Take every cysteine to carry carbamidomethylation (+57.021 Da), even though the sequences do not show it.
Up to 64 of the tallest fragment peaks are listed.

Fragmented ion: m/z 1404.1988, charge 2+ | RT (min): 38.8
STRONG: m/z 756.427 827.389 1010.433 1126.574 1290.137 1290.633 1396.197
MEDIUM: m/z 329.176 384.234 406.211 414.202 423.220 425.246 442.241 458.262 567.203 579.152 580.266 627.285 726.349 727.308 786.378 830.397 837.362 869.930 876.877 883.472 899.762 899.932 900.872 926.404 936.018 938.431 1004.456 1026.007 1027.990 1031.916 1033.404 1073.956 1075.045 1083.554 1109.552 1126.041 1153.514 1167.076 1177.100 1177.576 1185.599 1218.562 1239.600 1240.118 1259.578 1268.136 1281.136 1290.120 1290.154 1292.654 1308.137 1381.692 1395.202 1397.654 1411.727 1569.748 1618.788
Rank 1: FGGEHVPNSPFQVTALAGDQPTVQTPL, probability 65%
Measured neutral mass: 2806.383 Da
Fragment assignments: {"458.262": "y_4", "883.472": "y_8", "1126.574": "y_11", "1411.727": "y_14", "627.285": "b_6", "1126.041": "b_22++", "1239.600": "b_24++", "1290.137": "b_25++", "1109.552": "y_11-NH3", "1004.456": "b_10-H2O", "1167.076": "b_23-NH3++", "1281.136": "b_25-H2O++", "1395.202": "precursor-H2O++", "1290.633": "b_25++ isotope"}

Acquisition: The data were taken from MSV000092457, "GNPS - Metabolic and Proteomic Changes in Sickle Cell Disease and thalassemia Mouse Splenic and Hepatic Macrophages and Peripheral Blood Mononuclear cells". This one is from Mus musculus. Experimental condition: material: spleen macrophages; health: beta-thalassemia; genotype: Hbbth3/+ (heterozygous beta1/beta2 globin deletion). The proteins were cleaved with trypsin. Spectra from timsTOF Pro 2.